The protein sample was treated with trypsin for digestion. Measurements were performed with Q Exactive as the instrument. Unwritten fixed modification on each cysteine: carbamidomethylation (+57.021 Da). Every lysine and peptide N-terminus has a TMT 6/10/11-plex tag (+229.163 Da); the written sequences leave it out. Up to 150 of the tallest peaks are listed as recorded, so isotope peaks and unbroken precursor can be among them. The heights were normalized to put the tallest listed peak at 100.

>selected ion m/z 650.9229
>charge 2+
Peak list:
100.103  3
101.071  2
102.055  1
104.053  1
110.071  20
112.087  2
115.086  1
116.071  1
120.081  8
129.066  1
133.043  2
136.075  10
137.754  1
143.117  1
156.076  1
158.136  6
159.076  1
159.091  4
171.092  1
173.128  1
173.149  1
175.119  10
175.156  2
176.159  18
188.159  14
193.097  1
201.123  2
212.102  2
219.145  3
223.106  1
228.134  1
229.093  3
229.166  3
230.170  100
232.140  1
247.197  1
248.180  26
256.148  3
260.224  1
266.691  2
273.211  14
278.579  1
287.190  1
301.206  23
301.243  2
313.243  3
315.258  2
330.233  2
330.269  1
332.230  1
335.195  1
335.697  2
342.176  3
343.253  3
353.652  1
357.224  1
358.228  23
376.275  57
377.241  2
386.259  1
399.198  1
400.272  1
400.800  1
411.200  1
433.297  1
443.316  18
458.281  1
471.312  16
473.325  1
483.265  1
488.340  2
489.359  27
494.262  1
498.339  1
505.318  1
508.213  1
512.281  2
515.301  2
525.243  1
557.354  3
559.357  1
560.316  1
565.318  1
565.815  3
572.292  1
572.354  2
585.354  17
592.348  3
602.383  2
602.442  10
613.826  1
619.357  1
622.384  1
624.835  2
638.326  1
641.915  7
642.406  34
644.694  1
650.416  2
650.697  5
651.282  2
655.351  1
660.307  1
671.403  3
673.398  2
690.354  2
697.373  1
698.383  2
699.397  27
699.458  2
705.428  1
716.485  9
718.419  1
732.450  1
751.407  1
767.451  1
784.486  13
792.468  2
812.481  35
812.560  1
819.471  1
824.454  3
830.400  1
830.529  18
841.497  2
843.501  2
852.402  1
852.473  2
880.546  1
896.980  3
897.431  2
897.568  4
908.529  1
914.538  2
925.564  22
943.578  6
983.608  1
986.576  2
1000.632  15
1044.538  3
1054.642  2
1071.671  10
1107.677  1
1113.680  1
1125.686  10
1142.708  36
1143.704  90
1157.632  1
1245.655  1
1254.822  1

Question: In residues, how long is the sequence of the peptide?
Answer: It contains 8 residues.

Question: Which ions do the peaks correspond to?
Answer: 228.134 IN internal, 229.093 NN internal, 230.170 cleaved tag, 273.211 a1, 301.206 b1, 330.233 a2, 342.176 INN internal, 358.228 b2, 376.275 y1, 399.198 GINN internal, 443.316 a3, 471.312 b3, 489.359 y2, 585.354 b4, 602.442 y3, 641.915 precursor-H2O(2+), 642.406 precursor-NH3(2+), 671.403 a5, 699.397 b5, 699.458 y4-NH3, 716.485 y4, 784.486 a6, 812.481 b6, 830.529 y5, 897.568 a7, 925.564 b7, 983.608 y7-NH3, 1000.632 y7

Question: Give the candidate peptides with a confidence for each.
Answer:
1) AGINNLIK - 99%

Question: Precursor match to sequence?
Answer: Theory gives m/z 650.9213; the error is then +2.5 ppm.

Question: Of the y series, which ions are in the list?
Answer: y1, y2, y3, y4, y5 and y7.

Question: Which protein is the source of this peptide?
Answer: Class II aldolase/adducin N-terminal domain-containing protein (NEMVEDRAFT_v1g204900, A7S0I0), residues 420 to 427.